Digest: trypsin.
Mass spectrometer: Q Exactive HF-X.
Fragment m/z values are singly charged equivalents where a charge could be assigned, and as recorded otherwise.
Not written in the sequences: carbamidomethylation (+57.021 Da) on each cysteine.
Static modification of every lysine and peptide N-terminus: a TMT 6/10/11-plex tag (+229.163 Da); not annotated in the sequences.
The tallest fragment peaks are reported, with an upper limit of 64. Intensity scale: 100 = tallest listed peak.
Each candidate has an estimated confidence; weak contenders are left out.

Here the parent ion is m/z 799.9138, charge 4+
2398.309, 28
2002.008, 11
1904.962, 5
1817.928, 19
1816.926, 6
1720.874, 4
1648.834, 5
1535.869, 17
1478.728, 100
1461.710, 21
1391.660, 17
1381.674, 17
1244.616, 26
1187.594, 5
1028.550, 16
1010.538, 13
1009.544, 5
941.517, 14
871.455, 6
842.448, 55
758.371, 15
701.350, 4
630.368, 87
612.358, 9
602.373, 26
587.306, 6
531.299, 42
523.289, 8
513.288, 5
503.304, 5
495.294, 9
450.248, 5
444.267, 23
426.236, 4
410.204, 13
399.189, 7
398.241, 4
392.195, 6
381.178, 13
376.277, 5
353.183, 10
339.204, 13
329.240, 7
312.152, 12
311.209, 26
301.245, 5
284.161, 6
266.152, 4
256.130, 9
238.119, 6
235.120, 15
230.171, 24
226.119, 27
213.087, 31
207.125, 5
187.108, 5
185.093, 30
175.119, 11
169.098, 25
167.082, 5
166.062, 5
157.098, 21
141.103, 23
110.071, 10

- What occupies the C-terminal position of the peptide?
  Arginine (R)

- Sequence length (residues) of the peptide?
  The peptide is 29 residues long.

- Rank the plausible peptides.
  VDSVPDVSPAPSPAGIPHGSQTIGNHFQR 99%

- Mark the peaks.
  110.071 immonium H | 141.103 int PA-CO | 157.098 int SP-CO | 167.082 int SP-H2O | 169.098 int PA | 175.119 y(1) | 185.093 int SP | 187.108 int SV | 207.125 int PH-CO | 213.087 int PD | 226.119 int PAG | 230.171 tag ion | 235.120 int PH | 238.119 int SPA-H2O | 256.130 int SPA | 266.152 int PAP | 284.161 int SVP | 301.245 a(1) | 329.240 b(1) | 339.204 int PAGI | 353.183 int SPAP | 399.189 int DSVP | 410.204 int PSPAG | 444.267 b(2) | 450.248 y(3) | 503.304 a(3) | 513.288 b(3)-H2O | 523.289 int PSPAGI | 531.299 b(3) | 587.306 y(4) | 602.373 a(4) | 612.358 b(4)-H2O | 630.368 b(4) | 701.350 y(5) | 758.371 y(6) | 842.448 b(6) | 871.455 y(7) | 941.517 b(7) | 1010.538 b(8)-H2O | 1028.550 b(8) | 1187.594 y(10) | 1244.616 y(11) | 1381.674 y(12) | 1461.710 y(13)-NH3 | 1478.728 y(13) | 1648.834 y(15) | 1816.926 y(17)